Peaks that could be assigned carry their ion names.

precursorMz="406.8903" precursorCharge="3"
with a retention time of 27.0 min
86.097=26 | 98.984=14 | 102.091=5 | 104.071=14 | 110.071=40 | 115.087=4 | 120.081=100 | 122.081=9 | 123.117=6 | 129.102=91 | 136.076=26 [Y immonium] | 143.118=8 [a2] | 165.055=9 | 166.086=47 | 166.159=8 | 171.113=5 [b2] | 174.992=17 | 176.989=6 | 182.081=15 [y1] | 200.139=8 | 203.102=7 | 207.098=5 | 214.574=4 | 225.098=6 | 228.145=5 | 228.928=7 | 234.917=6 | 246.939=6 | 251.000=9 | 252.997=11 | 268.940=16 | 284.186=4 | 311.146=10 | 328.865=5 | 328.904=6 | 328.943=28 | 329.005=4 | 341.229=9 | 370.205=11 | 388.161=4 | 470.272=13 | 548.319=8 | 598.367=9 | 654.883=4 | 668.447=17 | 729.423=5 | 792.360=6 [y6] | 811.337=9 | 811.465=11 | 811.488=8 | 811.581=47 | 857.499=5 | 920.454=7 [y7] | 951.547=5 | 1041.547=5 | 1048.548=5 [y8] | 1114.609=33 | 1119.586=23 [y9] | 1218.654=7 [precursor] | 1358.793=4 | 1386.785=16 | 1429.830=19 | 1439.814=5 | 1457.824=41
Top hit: VAKKYMKSTY (prob. 90%)
Mods: none
Share of listed intensity explained: 11%
Bond coverage: 5 of 9
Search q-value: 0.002
Taxon: Homo sapiens

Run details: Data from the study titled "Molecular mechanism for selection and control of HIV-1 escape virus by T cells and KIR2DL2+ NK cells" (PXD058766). Species listed for the study: Homo sapiens and Human immunodeficiency virus 1. Experimental condition: strain: CD4.221-C*12:02; material: B lymphoblastoid cells; treatment: HIV-1 NL4-3 PolV472A infection; genotype: virus Pol V472A mutant; time: 3 days post infection; extract: HLA class I peptides (W6/32 immunoprecipitation); fraction: even fraction pool. Protease: none. For these measurements the instrument was Q Exactive HF.